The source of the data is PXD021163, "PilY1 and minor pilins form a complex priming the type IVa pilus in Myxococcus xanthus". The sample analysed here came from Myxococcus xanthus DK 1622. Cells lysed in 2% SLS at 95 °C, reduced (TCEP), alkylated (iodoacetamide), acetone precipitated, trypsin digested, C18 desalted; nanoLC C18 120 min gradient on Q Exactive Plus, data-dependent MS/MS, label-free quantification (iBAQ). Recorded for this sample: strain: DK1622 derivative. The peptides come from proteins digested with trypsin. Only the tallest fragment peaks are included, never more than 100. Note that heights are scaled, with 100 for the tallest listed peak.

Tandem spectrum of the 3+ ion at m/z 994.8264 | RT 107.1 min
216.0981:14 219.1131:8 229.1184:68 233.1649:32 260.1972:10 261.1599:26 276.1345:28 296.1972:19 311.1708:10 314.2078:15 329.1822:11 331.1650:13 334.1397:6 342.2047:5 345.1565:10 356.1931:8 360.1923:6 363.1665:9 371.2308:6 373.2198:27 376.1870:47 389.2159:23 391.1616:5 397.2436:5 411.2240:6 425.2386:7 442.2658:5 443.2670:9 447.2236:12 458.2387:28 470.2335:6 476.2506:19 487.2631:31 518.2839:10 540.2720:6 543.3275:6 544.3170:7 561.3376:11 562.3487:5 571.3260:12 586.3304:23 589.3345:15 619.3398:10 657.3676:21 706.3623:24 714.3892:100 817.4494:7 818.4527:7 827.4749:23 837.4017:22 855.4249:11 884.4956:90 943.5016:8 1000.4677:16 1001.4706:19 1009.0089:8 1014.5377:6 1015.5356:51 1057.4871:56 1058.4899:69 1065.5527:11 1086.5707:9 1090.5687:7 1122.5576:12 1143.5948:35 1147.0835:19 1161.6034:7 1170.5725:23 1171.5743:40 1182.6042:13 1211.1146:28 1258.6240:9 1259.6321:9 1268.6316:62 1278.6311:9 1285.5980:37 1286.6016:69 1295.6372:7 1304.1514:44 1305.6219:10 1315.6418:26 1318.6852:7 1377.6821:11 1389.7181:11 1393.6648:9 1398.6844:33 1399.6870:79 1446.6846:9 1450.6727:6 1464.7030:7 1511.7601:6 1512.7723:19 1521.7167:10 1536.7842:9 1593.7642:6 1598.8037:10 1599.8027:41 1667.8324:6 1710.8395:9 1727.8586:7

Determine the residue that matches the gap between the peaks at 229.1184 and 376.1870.
A residue mass of 147.0684, that of phenylalanine (F), matches the observed gap of 147.0686.

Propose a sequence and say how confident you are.
DLFAN[+0.9840]GAYLRPVAFMGDGAMGLGAVNPTR - 99%

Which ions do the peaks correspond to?
internal FA	219.11
b2	229.12
internal LF-CO	233.16
internal LF	261.16
internal VNP	311.17
internal FAN[+0.9840]	334.14
y3-NH3	356.19
y3	373.22
b3	376.19
internal FAN[+0.9840]G	391.16
b4	447.22
y4-NH3	470.23
y4	487.26
y5	586.33
y6	657.37
y7	714.39
y8	827.47
y9	884.50
y20(2+)	1009.01
y10	1015.54
y21(2+)	1065.55
y11	1086.57
b10	1122.56
y12	1143.59
y22(2+)	1147.08
y23(2+)	1182.60
y24(2+)	1211.11
y13	1258.62
y25-H2O(2+)	1259.63
y25(2+)	1268.63
y26-NH3(2+)	1295.64
y26(2+)	1304.15
b26(2+)	1305.62
y14	1315.64
b12	1318.69
y27(2+)	1377.68
b13	1389.72
y15	1446.68
b14	1536.78
y16	1593.76
b15	1667.83

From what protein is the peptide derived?
Branched-chain-amino-acid aminotransferase (ilvE, Q1D827), residues 98 to 126.

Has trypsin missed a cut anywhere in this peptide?
There are none.

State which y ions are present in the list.
y3, y4, y5, y6, y7, y8, y9, y10, y11, y12, y13, y14, y15, y16, y20, y21, y22, y23, y24, y25, y26 and y27.